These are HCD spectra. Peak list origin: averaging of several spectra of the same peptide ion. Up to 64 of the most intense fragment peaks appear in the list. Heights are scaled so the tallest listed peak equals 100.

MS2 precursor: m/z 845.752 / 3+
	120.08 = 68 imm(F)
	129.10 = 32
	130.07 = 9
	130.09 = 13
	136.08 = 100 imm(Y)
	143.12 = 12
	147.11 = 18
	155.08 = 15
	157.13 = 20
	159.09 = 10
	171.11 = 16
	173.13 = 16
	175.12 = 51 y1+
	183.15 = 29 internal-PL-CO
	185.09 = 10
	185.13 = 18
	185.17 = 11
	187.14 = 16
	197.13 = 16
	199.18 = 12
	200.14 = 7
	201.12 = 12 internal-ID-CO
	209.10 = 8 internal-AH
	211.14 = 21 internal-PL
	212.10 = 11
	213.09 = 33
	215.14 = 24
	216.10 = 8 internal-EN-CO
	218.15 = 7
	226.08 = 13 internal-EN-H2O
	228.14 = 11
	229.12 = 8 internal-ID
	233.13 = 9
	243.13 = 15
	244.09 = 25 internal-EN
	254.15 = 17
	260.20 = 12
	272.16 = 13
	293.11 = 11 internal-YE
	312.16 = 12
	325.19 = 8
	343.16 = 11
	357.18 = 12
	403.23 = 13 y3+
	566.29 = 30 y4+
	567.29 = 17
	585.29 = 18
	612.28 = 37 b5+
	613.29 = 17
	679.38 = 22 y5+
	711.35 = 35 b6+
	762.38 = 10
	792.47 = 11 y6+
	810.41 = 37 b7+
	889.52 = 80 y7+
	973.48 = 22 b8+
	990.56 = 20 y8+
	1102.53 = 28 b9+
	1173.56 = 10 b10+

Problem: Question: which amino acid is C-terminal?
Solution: Arginine, i.e. R.

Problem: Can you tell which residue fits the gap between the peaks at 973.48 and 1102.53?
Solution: Delta = 129.05; match: glutamate (E) (residue mass 129.04).

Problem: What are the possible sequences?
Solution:
- [Formyl]-LFDAHVVYEAENETPLLYIDR | 99%